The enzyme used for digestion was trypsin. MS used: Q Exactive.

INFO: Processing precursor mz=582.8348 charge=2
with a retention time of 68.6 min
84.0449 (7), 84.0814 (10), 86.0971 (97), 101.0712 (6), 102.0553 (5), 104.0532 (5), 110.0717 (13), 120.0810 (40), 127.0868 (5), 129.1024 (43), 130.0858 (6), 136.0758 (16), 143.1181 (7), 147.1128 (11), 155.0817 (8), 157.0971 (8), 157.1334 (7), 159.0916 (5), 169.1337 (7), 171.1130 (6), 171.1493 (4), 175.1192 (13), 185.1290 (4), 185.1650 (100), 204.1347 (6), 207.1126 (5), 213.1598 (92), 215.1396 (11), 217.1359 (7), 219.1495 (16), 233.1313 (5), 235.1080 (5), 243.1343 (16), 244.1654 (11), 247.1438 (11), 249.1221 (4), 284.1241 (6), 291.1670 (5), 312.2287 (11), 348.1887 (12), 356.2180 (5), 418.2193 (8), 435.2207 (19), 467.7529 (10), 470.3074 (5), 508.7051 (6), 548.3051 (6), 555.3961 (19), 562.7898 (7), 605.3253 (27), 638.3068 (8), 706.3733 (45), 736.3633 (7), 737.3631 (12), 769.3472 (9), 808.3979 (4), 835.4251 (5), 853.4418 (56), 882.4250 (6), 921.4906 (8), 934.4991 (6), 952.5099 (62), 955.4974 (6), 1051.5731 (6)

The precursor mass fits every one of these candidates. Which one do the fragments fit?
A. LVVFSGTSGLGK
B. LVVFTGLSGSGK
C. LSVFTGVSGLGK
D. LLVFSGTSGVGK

B. Matches (b and y ions) = 8 for A, 13 for B, 5 for C and 5 for D.

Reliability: 99%
Matched peaks:
84.0814	imm(K-NH3)
86.0971	imm(L/I)
120.0810	imm(F)
129.1024	y(1)-H2O
130.0858	y(1)-NH3
143.1181	internal-GL-CO
147.1128	y(1)
171.1130	internal-GL
185.1650	a(2)
204.1347	y(2)
213.1598	b(2)
219.1495	internal-VF-CO
247.1438	internal-VF
249.1221	internal-FT
291.1670	y(3)
312.2287	b(3)
348.1887	y(4)
418.2193	y(9)-H2O²⁺
435.2207	y(5)
467.7529	y(10)-H2O²⁺
548.3051	y(6)
605.3253	y(7)
706.3733	y(8)
835.4251	y(9)-H2O
853.4418	y(9)
934.4991	y(10)-H2O
952.5099	y(10)
1051.5731	y(11)